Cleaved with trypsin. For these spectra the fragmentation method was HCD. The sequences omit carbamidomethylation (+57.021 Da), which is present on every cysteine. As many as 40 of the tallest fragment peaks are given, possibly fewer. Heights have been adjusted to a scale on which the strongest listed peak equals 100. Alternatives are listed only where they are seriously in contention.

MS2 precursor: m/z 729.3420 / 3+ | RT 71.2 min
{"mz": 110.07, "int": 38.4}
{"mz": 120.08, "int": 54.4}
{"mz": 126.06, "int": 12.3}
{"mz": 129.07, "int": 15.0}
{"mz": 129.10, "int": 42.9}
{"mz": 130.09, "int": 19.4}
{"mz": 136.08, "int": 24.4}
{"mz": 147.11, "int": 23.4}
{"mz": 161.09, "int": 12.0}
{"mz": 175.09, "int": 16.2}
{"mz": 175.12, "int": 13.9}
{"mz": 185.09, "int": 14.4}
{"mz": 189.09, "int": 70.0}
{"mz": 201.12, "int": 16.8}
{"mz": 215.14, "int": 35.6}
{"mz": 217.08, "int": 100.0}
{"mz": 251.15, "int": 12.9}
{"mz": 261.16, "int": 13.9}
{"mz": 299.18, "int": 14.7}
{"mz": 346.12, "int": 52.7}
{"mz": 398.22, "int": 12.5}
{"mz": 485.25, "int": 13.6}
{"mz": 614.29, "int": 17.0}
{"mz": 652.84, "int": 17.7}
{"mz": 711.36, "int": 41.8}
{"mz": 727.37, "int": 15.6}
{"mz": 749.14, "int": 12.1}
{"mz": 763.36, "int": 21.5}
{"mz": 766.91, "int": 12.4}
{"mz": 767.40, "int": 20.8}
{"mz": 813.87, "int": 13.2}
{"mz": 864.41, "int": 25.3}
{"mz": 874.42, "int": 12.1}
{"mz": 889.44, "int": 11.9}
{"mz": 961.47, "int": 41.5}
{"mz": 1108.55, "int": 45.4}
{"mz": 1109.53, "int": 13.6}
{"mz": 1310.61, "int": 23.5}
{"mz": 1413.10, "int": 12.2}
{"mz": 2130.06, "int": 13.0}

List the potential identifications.
SEEITTGSAW(+15.99)FSFLESHNK - highly likely

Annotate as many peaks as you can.
110.07 imm. H, 120.08 imm. F, 129.10 y(1)-H2O+, 130.09 y(1)-NH3+, 147.11 y(1)+, 189.09 a(2)+, 215.14 int(IT), 217.08 b(2)+, 261.16 y(2)+, 346.12 b(3)+, 398.22 y(3)+, 485.25 y(4)+, 614.29 y(5)+, 727.37 y(6)+, 763.36 y(13)++, 813.87 y(14)++, 864.41 y(15)++, 961.47 y(8)+, 1108.55 y(9)+, 1310.61 y(10)+

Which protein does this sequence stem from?
Astrocytic phosphoprotein PEA-15 (PEA15, Q15121, Homo sapiens), residues 36 to 54 (shared; other genes: 2).